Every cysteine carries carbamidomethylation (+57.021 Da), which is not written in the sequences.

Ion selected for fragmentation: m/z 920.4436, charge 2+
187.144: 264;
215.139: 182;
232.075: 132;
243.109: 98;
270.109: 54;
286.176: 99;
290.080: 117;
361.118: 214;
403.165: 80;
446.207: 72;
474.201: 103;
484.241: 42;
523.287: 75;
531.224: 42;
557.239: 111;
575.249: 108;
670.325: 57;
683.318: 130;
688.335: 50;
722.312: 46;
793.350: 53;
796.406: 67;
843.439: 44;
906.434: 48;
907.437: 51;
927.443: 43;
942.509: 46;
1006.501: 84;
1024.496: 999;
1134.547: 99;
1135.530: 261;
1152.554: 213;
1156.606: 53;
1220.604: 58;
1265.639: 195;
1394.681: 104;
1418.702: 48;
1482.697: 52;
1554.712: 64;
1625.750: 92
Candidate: TIACEIQPMLCGTAFK (high, 99%)
Modifications: only the fixed ones
Elemental formula: C79H130N20O24S3
Calculated mass: 1838.8729 Da
Error: -0.1 ppm
Explained intensity: 84%
Bonds covered: 10 of 15
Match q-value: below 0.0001
Protein match: Elongation factor G (fusA, Q0K611)
Residues: 256-271
Protein's organism: Cupriavidus necator
Neutral mass: 1838.873 Da
Order not shown by the fragments: T1-I2, G12-K16
Peak identities: y5 = 523.287 | y6 = 683.318 | y7 = 796.406 | y8 = 927.443 | y9 = 1024.496 | y10 = 1152.554 | y11 = 1265.639 | y12 = 1394.681 | y13 = 1554.712 | y14 = 1625.750 | b2 = 215.139 | b3 = 286.176 | b4 = 446.207 | b5 = 575.249 | b6 = 688.335 | y10-18 = 1134.547 | y10-17 = 1135.530 | b5-18 = 557.239 | b6-18 = 670.325 | a2 = 187.144 | internal AC = 232.075 | internal CE = 290.080 | internal ACE = 361.118 | internal CEI = 403.165 | internal IACE = 474.201 | internal CEIQ = 531.224

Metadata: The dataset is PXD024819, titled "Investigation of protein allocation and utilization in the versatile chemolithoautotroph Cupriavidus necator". Material from Cupriavidus necator H16 was analysed. Experimental condition: strain: H16 (DSM 428); genome: GCA_000009285.2; material: whole cells; setting: chemostat steady state; medium: minimal medium, ammonium limitation (fructose carbon source); dilution rate: 0.20 per hour. Digested with trypsin. Acquisition details: instrument Q Exactive HF, fragmentation HCD.